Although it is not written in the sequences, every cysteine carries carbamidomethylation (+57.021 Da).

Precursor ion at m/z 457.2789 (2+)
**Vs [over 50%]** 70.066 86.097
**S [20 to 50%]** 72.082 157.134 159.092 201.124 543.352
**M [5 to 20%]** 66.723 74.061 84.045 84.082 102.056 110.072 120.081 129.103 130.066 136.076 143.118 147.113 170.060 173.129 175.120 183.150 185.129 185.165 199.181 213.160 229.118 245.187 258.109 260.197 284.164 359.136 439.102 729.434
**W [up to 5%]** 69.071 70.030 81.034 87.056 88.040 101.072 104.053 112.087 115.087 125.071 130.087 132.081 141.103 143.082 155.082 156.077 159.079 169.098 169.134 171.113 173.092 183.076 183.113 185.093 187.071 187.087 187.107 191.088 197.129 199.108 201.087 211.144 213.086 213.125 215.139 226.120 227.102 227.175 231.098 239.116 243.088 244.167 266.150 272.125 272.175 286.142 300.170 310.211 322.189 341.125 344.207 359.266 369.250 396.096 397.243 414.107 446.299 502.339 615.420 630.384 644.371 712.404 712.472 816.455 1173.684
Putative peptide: ALWPSVLK, 99%
Monoisotopic mass: 912.5433 Da
Precursor error: -0.0 ppm
Share of listed intensity explained: 56%
Backbone bonds with an ion: 6 of 7
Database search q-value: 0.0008
Source protein: Major Facilitator Superfamily protein (SRIMR7_33435, A0ABY3ZAH0)
Protein positions: 125-132
Observed mass: 912.543 Da
Assignments:
- imm P, 70.066
- imm V, 72.082
- imm K-NH3, 84.082
- imm L/I, 86.097
- y1-H2O, 129.103
- y1-NH3, 130.087
- y1, 147.113
- a2, 157.134
- imm W, 159.092
- internal-SV-H2O, 169.098
- internal-PS, 185.093
- b2, 185.129
- internal-VL-CO, 185.165
- internal-SV, 187.107
- internal-VL, 213.160
- y4-NH3²⁺, 215.139
- y2, 260.197
- internal-PSV-H2O, 266.150
- internal-LW-CO, 272.175
- internal-PSV, 284.164
- internal-LW, 300.170
- y3, 359.266
- internal-PSVL, 397.243
- y4, 446.299
- y5, 543.352
- y6-NH3, 712.404
- y6, 729.434

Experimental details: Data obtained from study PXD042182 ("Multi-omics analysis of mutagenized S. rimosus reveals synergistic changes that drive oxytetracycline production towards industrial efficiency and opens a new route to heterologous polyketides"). This sample is of Streptomyces rimosus subsp. rimosus origin. The digestion used trypsin. Instrument for these spectra: Q Exactive HF. Fragment m/z values are singly charged equivalents where a charge could be assigned, and as recorded otherwise.